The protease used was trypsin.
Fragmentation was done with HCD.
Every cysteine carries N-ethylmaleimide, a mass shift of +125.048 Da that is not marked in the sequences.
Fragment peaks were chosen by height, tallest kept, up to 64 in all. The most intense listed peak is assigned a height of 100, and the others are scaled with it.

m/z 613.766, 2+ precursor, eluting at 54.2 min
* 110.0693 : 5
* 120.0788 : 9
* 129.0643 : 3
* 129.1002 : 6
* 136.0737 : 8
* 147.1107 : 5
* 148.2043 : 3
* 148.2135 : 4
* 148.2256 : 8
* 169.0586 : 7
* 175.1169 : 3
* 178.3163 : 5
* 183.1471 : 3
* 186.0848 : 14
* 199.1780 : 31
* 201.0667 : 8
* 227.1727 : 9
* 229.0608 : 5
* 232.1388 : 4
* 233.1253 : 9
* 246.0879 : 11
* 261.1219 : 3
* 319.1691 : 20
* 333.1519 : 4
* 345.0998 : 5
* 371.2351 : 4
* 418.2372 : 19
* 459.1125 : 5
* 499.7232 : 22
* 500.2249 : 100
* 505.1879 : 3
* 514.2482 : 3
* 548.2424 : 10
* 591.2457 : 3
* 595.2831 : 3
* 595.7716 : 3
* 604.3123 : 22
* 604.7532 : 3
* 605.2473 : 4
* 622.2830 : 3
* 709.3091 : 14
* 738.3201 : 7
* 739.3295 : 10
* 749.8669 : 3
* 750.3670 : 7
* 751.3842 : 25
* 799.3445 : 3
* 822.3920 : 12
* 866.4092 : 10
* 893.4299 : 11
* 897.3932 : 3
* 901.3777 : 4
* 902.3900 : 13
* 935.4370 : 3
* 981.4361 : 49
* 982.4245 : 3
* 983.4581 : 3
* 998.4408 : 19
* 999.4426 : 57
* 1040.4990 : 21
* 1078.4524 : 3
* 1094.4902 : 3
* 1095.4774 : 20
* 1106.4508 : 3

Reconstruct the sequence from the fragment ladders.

The precursor ion at m/z 613.766 carries charge 2+, so its neutral mass is 1225.517 Da.

The y series is read from the C-terminus and starts from water plus a proton (19.018):
y1 175.1169: +156.0991 = R
y2 232.1388: +57.0219 = G
y3 319.1691: +87.0303 = S
y4 418.2372: +99.0681 = V
y5 604.3123: +186.0751 = W
y6 751.3842: +147.0719 = F
y7 866.4092: +115.0250 = D
y8 981.4361: +115.0269 = perhaps D
y9 1095.4774: +114.0413 = N
Gap between the last y ion and the whole peptide (MH+): 131.05 = M

The steps fix MN{115.0269}DFWVSGR, where a mass stands for residues that they leave open.

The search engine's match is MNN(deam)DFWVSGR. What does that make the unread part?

115.0269 Da is N(deam), whose residues add up to 115.027.
Peptide mass: 1225.519 Da (calculated).

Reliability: very strong, 99%
Annotation:
  981.44 y8
  751.38 y6
  604.31 y5
  319.17 y3
  1095.48 y9
  418.24 y4
  246.09 b2
  866.41 y7
  548.24 y9^2
  120.08 imm. F
  459.11 b4-17
  229.06 b2-17
  345.10 int NN(deam)D
  232.14 y2
  605.25 parent-17^2
  604.75 parent-18^2
  175.12 y1
  1078.45 y9-17